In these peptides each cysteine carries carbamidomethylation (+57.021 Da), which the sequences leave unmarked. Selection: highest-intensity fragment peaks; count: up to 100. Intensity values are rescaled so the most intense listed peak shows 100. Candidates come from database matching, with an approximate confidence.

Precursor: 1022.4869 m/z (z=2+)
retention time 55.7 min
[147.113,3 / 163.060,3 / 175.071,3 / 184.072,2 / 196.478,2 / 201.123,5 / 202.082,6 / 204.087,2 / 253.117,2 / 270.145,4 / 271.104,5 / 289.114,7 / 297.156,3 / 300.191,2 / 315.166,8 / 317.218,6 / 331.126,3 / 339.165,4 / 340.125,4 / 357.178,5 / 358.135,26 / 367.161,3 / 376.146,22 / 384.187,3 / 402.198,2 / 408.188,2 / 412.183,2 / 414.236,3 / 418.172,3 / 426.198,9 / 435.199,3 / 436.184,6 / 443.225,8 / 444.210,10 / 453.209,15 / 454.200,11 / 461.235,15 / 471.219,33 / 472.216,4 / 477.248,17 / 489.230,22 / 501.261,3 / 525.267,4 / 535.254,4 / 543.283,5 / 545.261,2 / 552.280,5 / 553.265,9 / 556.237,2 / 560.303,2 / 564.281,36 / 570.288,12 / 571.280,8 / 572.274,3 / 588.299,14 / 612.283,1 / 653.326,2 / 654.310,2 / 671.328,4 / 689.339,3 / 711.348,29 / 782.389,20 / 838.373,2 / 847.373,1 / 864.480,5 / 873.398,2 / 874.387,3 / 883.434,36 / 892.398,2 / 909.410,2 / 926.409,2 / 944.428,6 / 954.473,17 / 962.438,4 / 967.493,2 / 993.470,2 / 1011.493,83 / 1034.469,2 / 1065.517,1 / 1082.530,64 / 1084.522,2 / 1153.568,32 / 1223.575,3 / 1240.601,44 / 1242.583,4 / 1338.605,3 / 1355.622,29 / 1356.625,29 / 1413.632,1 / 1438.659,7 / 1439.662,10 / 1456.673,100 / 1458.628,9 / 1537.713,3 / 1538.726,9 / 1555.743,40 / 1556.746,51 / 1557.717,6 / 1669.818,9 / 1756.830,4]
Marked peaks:
147.11: y1
175.07: b2
184.07: SN-H2O internal
201.12: SL internal
202.08: SN internal
271.10: b3-H2O
289.11: b3
297.16: NSL-H2O internal
300.19: y3-NH3
315.17: NSL internal
317.22: y3
358.14: b4-H2O
376.15: b4
402.20: SNSL internal
414.24: NSLV internal
418.17: SCGL internal
461.24: a5
471.22: b5-H2O
477.25: y4
489.23: b5
560.30: a6
564.28: y5
570.29: b6-H2O
588.30: b6
689.34: b7
711.35: y6
782.39: y7
873.40: b9-H2O
874.39: b9-NH3
883.43: y8
944.43: b10-H2O
954.47: y9
962.44: b10
1011.49: y10
1082.53: y11
1153.57: y12
1223.58: y13-NH3
1240.60: y13
1338.61: y14-NH3
1355.62: y14
1356.63: y14 M+1
1438.66: y15-H2O
1439.66: y15-H2O M+1
1456.67: y15
1538.73: y16-NH3
1555.74: y16
1556.75: y16 M+1
Best candidate: SSNSLVTDSAAGATAFSCGLK
Certainty: 99%
Lower-ranked matches: none
Molecular formula: C84H138N24O33S
Calculated monoisotopic mass: 2042.9579 Da
Matched intensity: 80%
Bonds covered: 18 of 20
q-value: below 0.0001
Protein: Alkaline phosphatase (SMACR_01952, A0A8S8ZLL2)
Protein's organism: Sordaria macrospora
Residues whose order the peaks leave open: G19-L20

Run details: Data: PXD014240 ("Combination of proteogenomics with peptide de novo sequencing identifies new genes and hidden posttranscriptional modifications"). The sample was sourced from Sordaria macrospora. Sample details: strain: R19027 (wild type); genotype: wild type; genome: PRJNA391581; material: mycelium; time: 7 days; medium: BMM liquid medium; method: trypsin digestion, pH 8. Protein cleavage by trypsin.